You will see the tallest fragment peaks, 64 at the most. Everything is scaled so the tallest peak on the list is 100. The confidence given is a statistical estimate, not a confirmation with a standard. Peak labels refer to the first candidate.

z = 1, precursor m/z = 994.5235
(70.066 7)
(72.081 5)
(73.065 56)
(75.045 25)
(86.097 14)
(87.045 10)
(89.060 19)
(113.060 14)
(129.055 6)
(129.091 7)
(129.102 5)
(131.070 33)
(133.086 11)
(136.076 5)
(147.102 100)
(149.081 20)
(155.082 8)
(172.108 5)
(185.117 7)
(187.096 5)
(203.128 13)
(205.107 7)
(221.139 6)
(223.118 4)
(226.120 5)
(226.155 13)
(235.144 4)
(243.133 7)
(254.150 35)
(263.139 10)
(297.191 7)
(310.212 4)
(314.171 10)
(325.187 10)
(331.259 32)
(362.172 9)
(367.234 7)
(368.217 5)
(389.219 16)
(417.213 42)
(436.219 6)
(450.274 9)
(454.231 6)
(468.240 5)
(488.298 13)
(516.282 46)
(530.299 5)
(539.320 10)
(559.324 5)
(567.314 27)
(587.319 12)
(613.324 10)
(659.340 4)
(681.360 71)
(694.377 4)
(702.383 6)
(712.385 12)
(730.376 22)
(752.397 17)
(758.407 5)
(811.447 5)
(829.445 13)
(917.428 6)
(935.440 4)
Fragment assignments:
* 681.360 = y6
* 752.397 = y7 +A
* 243.133 = b2 +LE
* 314.171 = b3 +A
* 468.240 = b5 +PG
* 567.314 = b6 +V
* 730.376 = b7 +Y
* 829.445 = b8 +V
* 539.320 = a6
* 702.383 = a7
* 226.120 = int APG
* 254.150 = int PGV
* 325.187 = int APGV
* 417.213 = int PGVY
* 516.282 = int PGVYV
* 70.066 = imm(P)
* 72.081 = imm(V)
* 86.097 = imm(L/I)
* 136.076 = imm(Y)
Best hit: LEAPGVYVF
Match probability: 0.99
Formula: C49H71N9O13
Explained intensity: 38%
Bond coverage: 6 of 8
Measured neutral mass: 993.516 Da
Order not shown by the fragments: L1-E2, P4-G5

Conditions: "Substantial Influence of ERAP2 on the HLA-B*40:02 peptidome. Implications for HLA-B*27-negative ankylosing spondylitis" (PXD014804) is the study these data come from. The sample comes from Homo sapiens. Conditions of this sample: strain: HMy2.C1R transfected with HLA-B*40:02; material: B lymphoblastoid cells; extract: HLA class I-bound peptides (W6/32 immunoaffinity, acid elution). The peptides were analyzed without enzymatic digestion. The instrument in this experiment was Q Exactive; ions were fragmented by HCD.